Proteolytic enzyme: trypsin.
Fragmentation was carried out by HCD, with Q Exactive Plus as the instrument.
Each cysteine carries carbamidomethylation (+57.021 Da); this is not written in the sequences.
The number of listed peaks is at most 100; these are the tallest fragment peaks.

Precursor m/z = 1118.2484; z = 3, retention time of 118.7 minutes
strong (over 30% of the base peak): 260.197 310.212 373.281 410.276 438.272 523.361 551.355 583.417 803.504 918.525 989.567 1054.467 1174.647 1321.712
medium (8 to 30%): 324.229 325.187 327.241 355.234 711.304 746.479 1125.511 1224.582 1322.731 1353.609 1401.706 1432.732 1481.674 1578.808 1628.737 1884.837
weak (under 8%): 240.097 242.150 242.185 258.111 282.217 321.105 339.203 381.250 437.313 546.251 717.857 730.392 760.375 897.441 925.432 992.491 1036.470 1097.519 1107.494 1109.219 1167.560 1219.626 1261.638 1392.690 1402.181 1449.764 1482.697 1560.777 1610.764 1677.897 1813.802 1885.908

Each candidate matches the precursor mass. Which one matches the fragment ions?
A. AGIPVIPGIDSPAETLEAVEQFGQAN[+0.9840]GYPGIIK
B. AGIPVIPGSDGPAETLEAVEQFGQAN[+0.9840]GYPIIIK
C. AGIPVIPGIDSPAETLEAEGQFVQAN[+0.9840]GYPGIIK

Option B: AGIPVIPGSDGPAETLEAVEQFGQAN[+0.9840]GYPIIIK. A count of matched b and y ions gives 7 for A, 18 for B and 7 for C.

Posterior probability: 0.99
Ion assignments:
- 242.150: b3
- 242.185: y2-H2O
- 260.197: y2
- 310.212: internal IPV
- 324.229: internal PII
- 339.203: b4
- 373.281: y3
- 410.276: a5
- 437.313: internal PIII
- 438.272: b5
- 523.361: a6
- 551.355: b6
- 583.417: y5
- 746.479: y6
- 803.504: y7
- 918.525: y8
- 989.567: y9
- 1174.647: y11
- 1261.638: b14
- 1321.712: y12
- 1392.690: y27-H2O++
- 1401.706: y27++
- 1432.732: y13-NH3
- 1449.764: y13
- 1578.808: y14
- 1677.897: y15